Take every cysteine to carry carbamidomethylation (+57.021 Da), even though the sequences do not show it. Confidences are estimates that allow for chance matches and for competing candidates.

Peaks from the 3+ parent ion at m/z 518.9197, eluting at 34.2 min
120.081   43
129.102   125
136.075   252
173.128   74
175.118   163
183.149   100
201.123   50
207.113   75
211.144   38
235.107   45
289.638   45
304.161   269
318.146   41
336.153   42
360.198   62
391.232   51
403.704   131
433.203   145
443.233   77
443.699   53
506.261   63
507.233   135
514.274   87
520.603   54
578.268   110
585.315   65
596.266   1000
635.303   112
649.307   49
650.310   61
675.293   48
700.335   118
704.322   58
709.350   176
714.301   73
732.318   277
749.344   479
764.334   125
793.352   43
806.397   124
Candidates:
1) KYVDENPLYEER	99%
Modifications: none; Monoisotopic mass: 1553.7362 Da; Precursor error: +0.7 ppm; Matched intensity: 66%; Cleavages seen: 9 of 11; Taxon: Homo sapiens; Order not fixed by the main ion series: K1-V3
Fragment assignments: 136.08: immonium Y | 175.12: y_1+ | 183.15: internal PL-CO | 211.14: internal PL | 304.16: y_2+ | 391.23: b_3+ | 403.70: y_6++ | 433.20: y_3+ | 506.26: b_4+ | 596.27: y_4+ | 635.30: b_5+ | 709.35: y_5+ | 732.32: b_6-NH3+ | 749.34: b_6+ | 806.40: y_6+

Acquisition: The sample analysed here came from Homo sapiens. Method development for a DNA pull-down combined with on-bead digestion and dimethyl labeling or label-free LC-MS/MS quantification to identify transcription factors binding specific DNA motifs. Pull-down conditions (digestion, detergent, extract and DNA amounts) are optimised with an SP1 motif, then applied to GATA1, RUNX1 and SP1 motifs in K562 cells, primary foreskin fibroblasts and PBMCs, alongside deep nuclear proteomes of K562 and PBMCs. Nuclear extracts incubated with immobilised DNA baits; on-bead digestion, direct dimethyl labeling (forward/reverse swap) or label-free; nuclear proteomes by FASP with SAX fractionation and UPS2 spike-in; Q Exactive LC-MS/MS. Recorded for this sample: strain: K562; treatment: none (nuclear proteome); extract: nuclear extract, FASP digest; method: label-free, SAX fractionation; fraction: SAX pH 4. The proteins were cleaved with trypsin. Peptide fragmentation: HCD.